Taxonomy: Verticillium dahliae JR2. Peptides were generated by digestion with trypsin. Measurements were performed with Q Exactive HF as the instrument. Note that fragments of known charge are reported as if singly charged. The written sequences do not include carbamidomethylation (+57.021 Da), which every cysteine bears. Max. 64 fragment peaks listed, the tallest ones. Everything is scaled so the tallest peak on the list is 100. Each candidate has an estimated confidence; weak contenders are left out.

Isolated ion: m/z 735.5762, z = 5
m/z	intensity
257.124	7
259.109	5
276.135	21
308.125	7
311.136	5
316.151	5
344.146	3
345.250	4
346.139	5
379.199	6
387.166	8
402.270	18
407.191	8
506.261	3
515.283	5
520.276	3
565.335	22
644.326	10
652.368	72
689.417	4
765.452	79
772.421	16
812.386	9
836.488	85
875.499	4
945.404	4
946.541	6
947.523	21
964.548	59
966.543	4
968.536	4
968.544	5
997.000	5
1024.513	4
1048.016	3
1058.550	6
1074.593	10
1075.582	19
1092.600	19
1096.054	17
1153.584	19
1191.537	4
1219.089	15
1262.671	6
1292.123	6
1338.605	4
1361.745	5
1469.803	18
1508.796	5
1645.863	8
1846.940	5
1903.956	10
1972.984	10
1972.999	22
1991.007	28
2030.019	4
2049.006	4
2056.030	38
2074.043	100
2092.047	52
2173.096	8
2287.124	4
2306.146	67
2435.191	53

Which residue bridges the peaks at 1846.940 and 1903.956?
Difference 57.016, in line with glycine (G) (residue mass 57.021).

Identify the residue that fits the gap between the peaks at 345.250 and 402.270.
They sit 57.020 apart, and that matches glycine (G) (residue mass 57.021).

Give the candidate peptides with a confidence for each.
{"LGSKEEKPVFFVFHGGSGSTVDEFQQAISYGVVK": "99%"}

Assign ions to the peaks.
int. QQ: 257.124
int. FQ: 276.135
int. SYG: 308.125
int. TVD: 316.151
int. VDE: 344.146
y3: 345.250
y4: 402.270
int. SYGV: 407.191
b5: 515.283
y5: 565.335
b6: 644.326
y6: 652.368
y7: 765.452
b7: 772.421
y8: 836.488
y9-H2O: 946.541
y9-NH3: 947.523
y9: 964.548
b9: 968.544
y10-H2O: 1074.593
y10-NH3: 1075.582
y10: 1092.600
b21^2+: 1096.054
b22^2+: 1153.584
b11: 1262.671
b12: 1361.745
b14: 1645.863
b17: 1846.940
b18: 1903.956
b19-H2O: 1972.984
b19: 1991.007
b20-H2O: 2074.043
b20: 2092.047
b21-H2O: 2173.096
b22: 2306.146
b23: 2435.191

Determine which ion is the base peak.
The identity of the m/z 2074.043 peak is b20-H2O: the first 20 residues (LGSKEEKPVFFVFHGGSGST), charge 1+ after loss of water.